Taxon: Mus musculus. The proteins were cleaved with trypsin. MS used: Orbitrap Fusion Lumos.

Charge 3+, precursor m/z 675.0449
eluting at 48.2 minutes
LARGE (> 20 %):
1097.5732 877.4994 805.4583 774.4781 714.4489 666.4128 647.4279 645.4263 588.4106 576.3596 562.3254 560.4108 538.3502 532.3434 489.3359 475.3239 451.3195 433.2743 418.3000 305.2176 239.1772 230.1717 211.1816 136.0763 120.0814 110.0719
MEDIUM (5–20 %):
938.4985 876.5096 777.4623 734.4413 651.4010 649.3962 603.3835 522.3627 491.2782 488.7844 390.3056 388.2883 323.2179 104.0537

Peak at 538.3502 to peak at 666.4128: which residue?
The interval measures 128.0626 and matches glutamine (Q), residue mass 128.0586.

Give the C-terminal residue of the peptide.
That is lysine (K).

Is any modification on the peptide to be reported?
Yes, the following: a TMTpro tag on the N-terminus, carbamidomethylation on C4 and a TMTpro tag on K11.

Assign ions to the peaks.
120.0814 imm(F) | 136.0763 imm(Y) | 305.2176 intact tag | 433.2743 b1+ | 451.3195 y1+ | 532.3434 b2+ | 538.3502 y2+ | 645.4263 b3+ | 666.4128 y3+ | 777.4623 a4+ | 805.4583 b4+ | 1097.5732 b6+

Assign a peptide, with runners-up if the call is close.
(tmtpro)-QVLC(cam)YELFQSK(tmtpro), 99%

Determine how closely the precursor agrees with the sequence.
By calculation the m/z is 675.0441, which means an error of +1.2 ppm.

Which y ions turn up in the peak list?
y1, y2 and y3.